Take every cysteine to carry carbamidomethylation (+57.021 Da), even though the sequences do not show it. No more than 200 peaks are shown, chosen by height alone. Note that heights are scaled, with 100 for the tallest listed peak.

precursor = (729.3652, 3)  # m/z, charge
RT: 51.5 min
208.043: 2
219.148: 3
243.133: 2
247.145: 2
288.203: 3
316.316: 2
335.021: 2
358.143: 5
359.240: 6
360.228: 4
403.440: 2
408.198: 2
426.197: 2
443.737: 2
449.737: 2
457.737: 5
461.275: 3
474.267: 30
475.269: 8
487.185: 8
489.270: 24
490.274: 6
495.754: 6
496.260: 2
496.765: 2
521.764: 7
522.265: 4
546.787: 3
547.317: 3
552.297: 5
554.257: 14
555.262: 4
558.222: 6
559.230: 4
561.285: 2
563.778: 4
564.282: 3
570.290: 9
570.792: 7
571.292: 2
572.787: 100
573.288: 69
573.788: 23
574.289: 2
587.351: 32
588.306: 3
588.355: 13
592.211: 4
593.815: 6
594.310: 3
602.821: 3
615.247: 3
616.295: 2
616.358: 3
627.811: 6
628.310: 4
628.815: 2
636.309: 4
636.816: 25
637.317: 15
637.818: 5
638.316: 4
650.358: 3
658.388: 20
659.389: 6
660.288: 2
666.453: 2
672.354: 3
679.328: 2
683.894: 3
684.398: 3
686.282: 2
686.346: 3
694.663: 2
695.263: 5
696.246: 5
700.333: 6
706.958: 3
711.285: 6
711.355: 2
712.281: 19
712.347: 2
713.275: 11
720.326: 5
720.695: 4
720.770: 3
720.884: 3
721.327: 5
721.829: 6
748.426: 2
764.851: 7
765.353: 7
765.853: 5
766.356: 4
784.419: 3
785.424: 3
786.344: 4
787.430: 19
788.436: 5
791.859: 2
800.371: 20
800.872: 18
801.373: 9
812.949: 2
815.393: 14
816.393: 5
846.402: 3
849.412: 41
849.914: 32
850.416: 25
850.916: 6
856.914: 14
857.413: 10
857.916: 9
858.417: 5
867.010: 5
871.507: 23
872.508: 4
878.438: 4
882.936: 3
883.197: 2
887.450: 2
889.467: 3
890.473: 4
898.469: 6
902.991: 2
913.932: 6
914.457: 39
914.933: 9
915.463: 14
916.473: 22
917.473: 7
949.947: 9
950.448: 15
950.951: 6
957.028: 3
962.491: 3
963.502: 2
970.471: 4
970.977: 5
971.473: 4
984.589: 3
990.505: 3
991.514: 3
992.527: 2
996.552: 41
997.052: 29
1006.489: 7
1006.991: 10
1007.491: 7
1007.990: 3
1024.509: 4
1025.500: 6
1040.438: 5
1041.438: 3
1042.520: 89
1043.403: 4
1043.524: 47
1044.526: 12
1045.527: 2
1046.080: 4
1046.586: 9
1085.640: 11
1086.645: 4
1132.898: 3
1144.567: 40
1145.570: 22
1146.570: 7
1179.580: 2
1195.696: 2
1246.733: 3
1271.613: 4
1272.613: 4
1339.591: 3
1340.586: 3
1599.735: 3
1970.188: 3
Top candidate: VFLEPNDVQPMEEAIDALR - 99%
Modified residues: none | Chemical formula: C96H152N24O32S | Calculated mass: 2185.0725 Da | Mass error: +0.6 ppm | Bonds covered: 13 of 18 | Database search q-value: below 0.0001 | Neutral mass: 2185.074 Da | Order taken from the database: V1-F2, P5-D7, P10-M11, L18-R19
Identified fragments:
219.148 → a2+
243.133 → internal-LE
247.145 → b2+
288.203 → y2+
358.143 → internal-PME
359.240 → y3+
360.228 → b3+
426.197 → internal-PNDV
449.737 → y8-H2O++
461.275 → a4+
474.267 → y4+
475.269 → y4+ 13C
487.185 → internal-PMEE
489.270 → b4+
490.274 → b4+ 13C
554.257 → internal-PNDVQ
555.262 → internal-PNDVQ 13C
558.222 → internal-PMEEA
559.230 → internal-PMEEA 13C
563.778 → y10-H2O++
564.282 → y10-H2O++ 13C
572.787 → y10++
573.288 → y10++ 13C
573.788 → y10++ 13C2
574.289 → y10++ 13C3
587.351 → y5+
588.355 → y5+ 13C
627.811 → y11-H2O++
628.310 → y11-H2O++ 13C
628.815 → y11-H2O++ 13C2
636.816 → y11++
637.317 → y11++ 13C
637.818 → y11++ 13C2
638.316 → y11++ 13C3
658.388 → y6+
659.389 → y6+ 13C
686.346 → y12++
787.430 → y7+
788.436 → y7+ 13C
815.393 → b7+
816.393 → b7+ 13C
849.412 → y15++
849.914 → y15++ 13C
850.416 → y15++ 13C2
850.916 → y15++ 13C3
898.469 → y8-H2O+
913.932 → y16++
914.457 → b8+
915.463 → b8+ 13C
916.473 → y8+
917.473 → y8+ 13C
970.471 → y17++
970.977 → y17++ 13C
971.473 → y17++ 13C2
1024.509 → b9-H2O+
1025.500 → b9-NH3+
1042.520 → b9+
1043.524 → b9+ 13C
1044.526 → b9+ 13C2
1045.527 → b9+ 13C3
1144.567 → y10+
1145.570 → y10+ 13C
1146.570 → y10+ 13C2
1272.613 → y11+
1599.735 → b14+

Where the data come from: Sample from Staphylococcus aureus. The sample: strain: USA300 JE2; material: cells; medium: tryptic soy agar with 100 mM MgCl2; time: 24 h growth; extract: streptavidin enrichment of probe-labelled proteins. Cleavage enzyme: trypsin. Run on LTQ Orbitrap, fragmented with CID.